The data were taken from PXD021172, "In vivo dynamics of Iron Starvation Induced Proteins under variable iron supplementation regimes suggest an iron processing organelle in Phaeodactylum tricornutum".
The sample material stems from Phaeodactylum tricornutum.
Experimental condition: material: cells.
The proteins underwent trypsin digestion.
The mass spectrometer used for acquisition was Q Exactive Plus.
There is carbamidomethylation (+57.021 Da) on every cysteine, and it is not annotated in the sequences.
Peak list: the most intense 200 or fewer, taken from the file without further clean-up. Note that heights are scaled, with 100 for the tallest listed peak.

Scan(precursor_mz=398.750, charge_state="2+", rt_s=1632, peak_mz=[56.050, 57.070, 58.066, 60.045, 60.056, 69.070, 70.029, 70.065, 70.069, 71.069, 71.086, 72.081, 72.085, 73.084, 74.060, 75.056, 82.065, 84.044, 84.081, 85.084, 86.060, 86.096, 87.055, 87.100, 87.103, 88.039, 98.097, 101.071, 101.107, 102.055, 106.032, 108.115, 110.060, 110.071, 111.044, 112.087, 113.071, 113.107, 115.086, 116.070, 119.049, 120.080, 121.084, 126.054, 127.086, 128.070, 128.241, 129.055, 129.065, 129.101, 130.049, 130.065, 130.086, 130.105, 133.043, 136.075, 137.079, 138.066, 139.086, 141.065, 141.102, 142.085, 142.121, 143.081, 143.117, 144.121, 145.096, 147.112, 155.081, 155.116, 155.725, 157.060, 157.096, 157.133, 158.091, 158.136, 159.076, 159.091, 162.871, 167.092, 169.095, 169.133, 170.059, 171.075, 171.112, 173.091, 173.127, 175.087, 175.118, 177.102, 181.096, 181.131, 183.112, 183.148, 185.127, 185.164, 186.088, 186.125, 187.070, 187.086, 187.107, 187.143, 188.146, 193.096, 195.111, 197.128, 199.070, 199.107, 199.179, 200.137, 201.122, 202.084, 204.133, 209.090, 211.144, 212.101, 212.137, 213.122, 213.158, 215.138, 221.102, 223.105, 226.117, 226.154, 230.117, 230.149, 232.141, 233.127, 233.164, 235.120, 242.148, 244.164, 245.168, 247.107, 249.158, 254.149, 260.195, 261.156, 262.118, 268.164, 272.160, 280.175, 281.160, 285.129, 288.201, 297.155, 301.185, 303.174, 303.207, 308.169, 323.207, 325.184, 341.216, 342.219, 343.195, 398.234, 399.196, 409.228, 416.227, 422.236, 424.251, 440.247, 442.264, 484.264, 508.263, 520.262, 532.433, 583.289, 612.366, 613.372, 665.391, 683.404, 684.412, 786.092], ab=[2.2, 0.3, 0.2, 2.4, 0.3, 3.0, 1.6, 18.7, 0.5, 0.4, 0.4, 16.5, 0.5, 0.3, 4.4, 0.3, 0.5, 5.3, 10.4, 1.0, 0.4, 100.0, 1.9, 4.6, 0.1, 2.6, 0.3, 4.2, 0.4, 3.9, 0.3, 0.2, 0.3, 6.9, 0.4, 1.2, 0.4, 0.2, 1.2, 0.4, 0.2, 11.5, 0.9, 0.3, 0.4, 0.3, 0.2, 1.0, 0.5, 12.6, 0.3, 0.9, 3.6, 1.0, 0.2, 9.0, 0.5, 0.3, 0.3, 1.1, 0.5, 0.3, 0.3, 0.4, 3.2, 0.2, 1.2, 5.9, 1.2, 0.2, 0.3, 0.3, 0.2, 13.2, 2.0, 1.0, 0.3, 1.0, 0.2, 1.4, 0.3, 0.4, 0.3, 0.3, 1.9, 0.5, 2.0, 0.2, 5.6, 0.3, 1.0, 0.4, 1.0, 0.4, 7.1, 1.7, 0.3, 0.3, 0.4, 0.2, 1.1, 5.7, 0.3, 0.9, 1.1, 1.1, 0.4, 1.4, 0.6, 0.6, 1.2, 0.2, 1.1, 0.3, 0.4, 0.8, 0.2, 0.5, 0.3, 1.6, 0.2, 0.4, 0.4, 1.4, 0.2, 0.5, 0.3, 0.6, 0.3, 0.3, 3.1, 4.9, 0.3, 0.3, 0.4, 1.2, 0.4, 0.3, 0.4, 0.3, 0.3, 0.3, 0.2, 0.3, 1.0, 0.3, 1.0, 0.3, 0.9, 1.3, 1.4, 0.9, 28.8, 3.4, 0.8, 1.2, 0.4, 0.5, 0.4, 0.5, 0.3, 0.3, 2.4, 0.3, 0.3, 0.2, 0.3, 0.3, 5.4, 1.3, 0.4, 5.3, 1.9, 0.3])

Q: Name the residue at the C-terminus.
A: Lysine [K].

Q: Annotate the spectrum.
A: 147.112 is y1 +K; 244.164 is y2 +P; 341.216 is y3 +P; 442.264 is y4 +T; 612.366 is y6 +GL; 683.404 is y7 +A; 185.127 is b2 +IA; 242.148 is b3 +G; 129.101 is y1-H2O; 130.086 is y1-NH3; 226.154 is y2-H2O; 323.207 is y3-H2O; 424.251 is y4-H2O; 213.122 is y4-NH3^2+; 665.391 is y7-H2O; 157.133 is a2; 101.071 is int. AG-CO; 129.065 is int. AG; 143.117 is int. GL-CO; 171.112 is int. GL; 181.096 is int. TP-H2O; 187.143 is int. LT-CO; 195.111 is int. PP; 197.128 is int. LT-H2O; 199.107 is int. TP; 215.138 is int. LT; 254.149 is int. GLT-H2O; 272.160 is int. GLT; 343.195 is int. AGLT; 70.065 is P immonium; 74.060 is T immonium; 84.081 is K-NH3 immonium; 86.096 is L/I immonium; 101.107 is K immonium; 71.069 is P immonium iso1; 85.084 is K-NH3 immonium iso1; 87.100 is L/I immonium iso1; 144.121 is int. GL-CO iso1; 158.136 is a2 iso1; 188.146 is int. LT-CO iso1; 245.168 is y2 iso1; 342.219 is y3 iso1; 613.372 is y6 iso1; 684.412 is y7 iso1

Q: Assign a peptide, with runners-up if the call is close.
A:
1) IAGLTPPK: very strong, 99%

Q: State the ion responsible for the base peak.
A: The peak at m/z 86.096 is assigned to L/I immonium, which represents the immonium ion of leucine or isoleucine.

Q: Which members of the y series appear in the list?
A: y1, y2, y3, y4, y6 and y7.